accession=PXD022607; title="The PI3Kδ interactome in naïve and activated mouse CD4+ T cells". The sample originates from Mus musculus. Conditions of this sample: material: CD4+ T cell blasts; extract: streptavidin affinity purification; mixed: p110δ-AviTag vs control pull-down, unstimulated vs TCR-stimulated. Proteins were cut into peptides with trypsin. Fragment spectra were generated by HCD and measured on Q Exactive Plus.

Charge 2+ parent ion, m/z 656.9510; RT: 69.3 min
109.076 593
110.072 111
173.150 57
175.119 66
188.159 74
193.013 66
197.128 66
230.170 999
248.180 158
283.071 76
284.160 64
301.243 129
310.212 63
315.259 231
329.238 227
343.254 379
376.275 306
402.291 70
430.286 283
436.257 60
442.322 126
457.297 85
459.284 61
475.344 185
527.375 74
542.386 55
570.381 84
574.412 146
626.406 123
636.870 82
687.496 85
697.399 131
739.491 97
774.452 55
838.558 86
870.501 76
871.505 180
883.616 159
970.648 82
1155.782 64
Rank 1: (tmt)-LSPVIVVK(tmt)
Chance of being right: 99%
Mods: a TMT 6/10/11-plex tag on the N-terminus and a TMT 6/10/11-plex tag on K8 | Elemental formula: C57[13C]8H115N11[15N]2O14 | Calculated monoisotopic mass: 1311.8896 Da | Precursor error: -1.6 ppm | Matched intensity: 55% | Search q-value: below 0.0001 | Protein: Crystallin beta-gamma domain containing 1 (Crybg1, A0A0G2JG52) | Observed mass: 1311.887 Da
Annotated peaks: 376.275 [y1], 475.344 [y2], 574.412 [y3], 687.496 [y4], 883.616 [y6], 970.648 [y7], 343.254 [b1], 430.286 [b2], 626.406 [b4], 739.491 [b5], 838.558 [b6], 315.259 [a1], 402.291 [a2], 284.160 [int(SPV)], 310.212 [int(PVI)], 230.170 [whole tag]